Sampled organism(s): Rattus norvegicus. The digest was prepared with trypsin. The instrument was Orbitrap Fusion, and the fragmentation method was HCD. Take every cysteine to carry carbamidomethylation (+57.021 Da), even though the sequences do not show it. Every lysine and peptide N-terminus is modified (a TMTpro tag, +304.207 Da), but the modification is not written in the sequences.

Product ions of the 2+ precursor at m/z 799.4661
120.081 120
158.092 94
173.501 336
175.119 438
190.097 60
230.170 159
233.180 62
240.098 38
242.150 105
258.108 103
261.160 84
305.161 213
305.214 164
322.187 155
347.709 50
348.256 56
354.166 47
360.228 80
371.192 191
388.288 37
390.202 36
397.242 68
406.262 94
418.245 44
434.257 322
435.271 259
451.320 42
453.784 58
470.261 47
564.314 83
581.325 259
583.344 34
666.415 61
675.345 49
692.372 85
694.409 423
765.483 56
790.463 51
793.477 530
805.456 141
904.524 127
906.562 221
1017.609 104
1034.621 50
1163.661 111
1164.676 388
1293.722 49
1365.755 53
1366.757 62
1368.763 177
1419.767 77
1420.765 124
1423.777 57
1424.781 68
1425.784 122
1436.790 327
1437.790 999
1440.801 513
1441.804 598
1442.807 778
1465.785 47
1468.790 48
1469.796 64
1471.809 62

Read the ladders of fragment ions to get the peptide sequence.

Precursor (2+) at m/z 799.4661: neutral mass 1596.918 Da.

Starting from water plus a proton (19.018), the y series reads from the C-terminus:
y1 175.119: +156.101 = R
y2 322.187: +147.068 = F
y3 435.271: +113.084 = L/I
y4 564.314: +129.043 = E
y5 692.372: +128.058 = Q
y6 805.456: +113.084 = L/I
y7 904.524: +99.068 = V
y8 1017.609: +113.085 = L/I
y9 1164.676: +147.067 = F
Subtract the last y ion from the whole peptide (MH+): 433.25 = E with the terminal +304.21

b fragments, read from the N-terminus, starting with one proton (1.007):
b1 434.257: +433.250 = E with the terminal +304.21
b2 581.325: +147.068 = F
b3 694.409: +113.084 = L/I
b4 793.477: +99.068 = V
b5 906.562: +113.085 = L/I
b6 1034.621: +128.059 = Q
b7 1163.661: +129.040 = E
Last b -> MH+ - H2O (whole peptide): 416.25 = a stretch that the mass alone does not identify

It matches EFLVLQEIFR, which is 1596.920 Da by calculation. The steps do not tell L from I, so the letters chosen there are not shown by the ladders.

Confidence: near certain, 99%
Peak identities: 793.477 = b4; 175.119 = y1; 694.409 = b3; 1164.676 = y9; 434.257 = b1; 435.271 = y3; 581.325 = b2; 906.562 = b5; 305.161 = y2-NH3; 371.192 = internal LQE; 305.214 = intact tag; 322.187 = y2; 805.456 = y6; 904.524 = y7; 120.081 = F immonium; 1163.661 = b7; 242.150 = internal LQ; 1017.609 = y8; 258.108 = internal QE; 406.262 = a1; 158.092 = y1-NH3; 692.372 = y5; 261.160 = internal FL; 564.314 = y4; 360.228 = internal FLV; 666.415 = a3; 765.483 = a4; 790.463 = precursor-H2O 2+; 1034.621 = b6; 675.345 = y5-NH3; 470.261 = internal VLQE; 418.245 = y3-NH3; 240.098 = internal QE-H2O; 390.202 = internal EIF